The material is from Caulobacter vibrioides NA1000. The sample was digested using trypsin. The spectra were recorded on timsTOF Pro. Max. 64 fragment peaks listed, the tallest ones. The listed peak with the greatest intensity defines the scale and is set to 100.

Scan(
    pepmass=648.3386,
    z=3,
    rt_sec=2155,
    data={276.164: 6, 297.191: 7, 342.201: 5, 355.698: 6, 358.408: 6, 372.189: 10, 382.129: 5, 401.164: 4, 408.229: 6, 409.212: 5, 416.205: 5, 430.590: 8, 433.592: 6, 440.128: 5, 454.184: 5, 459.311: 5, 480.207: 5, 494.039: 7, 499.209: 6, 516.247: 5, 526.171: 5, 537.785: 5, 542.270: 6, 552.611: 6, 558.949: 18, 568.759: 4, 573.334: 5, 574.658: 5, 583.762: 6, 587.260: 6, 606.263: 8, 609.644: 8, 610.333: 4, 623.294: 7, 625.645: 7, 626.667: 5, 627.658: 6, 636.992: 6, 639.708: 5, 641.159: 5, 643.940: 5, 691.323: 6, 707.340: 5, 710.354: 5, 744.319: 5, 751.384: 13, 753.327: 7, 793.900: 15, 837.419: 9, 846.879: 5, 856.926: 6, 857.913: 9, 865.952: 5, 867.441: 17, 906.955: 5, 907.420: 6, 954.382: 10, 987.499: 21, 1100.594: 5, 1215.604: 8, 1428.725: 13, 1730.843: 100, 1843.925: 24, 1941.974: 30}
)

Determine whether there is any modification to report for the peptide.
The answer is no.

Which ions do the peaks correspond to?
- 1730.843: y16
- 1843.925: y17
- 987.499: y8
- 793.900: y14^2+
- 1428.725: y12
- 372.189: int SANV
- 837.419: y15^2+
- 1215.604: y10
- 856.926: y16-18^2+
- 355.698: y6^2+
- 1100.594: y9
- 573.334: y5
- 342.201: int DLI

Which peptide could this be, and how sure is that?
VLGSSANVDLYNHDLIGR
Chance of being right: 99%

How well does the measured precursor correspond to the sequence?
The theoretical m/z is 648.3376, which gives an error of +1.6 ppm.

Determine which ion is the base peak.
The identity of the m/z 1730.843 peak is y16: the last 16 residues (GSSANVDLYNHDLIGR), charge 1+.

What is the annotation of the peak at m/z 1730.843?
Identity of m/z 1730.843: y16 - the last 16 residues (GSSANVDLYNHDLIGR), charge 1+.